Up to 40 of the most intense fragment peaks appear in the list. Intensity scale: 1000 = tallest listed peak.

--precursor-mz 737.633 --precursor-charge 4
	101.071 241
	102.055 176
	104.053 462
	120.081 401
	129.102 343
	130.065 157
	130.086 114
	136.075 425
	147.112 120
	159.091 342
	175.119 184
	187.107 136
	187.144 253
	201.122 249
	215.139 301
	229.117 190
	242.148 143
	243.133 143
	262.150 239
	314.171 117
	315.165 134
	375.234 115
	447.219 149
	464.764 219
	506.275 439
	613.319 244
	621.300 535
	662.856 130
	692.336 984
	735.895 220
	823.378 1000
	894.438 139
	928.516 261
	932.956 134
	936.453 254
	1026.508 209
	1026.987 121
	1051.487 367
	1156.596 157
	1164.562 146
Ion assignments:
y1 175.119
y2 262.150
y3 375.234
y4 506.275
y5 621.300
y6 692.336
y7 823.378
y8 936.453
y9 1051.487
y10 1164.562
b2 215.139
b14++ 735.895
b12-H2O++ 613.319
b13-H2O++ 662.856
a2 187.144
int. VS 187.107
int. LS 201.122
int. LD 229.117
int. QL 242.148
int. LE 243.133
int. LEA 314.171
int. SVQ 315.165
immonium Q 101.071
immonium E 102.055
immonium M 104.053
Potential peptides:
* LTSAIAKQEDVSVQLEALDIMADMLSR (90%)
Calculated monoisotopic mass: 2946.5042 Da
Backbone bonds with an ion: 12 of 26
Protein match: Cullin-associated NEDD8-dissociated protein 1 (CAND1, Q86VP6)
Organism: Homo sapiens

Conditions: Material from Homo sapiens was analysed. Conditions of this sample: material: ejaculated spermatozoa. Digestion: trypsin. The data were collected using HCD fragmentation.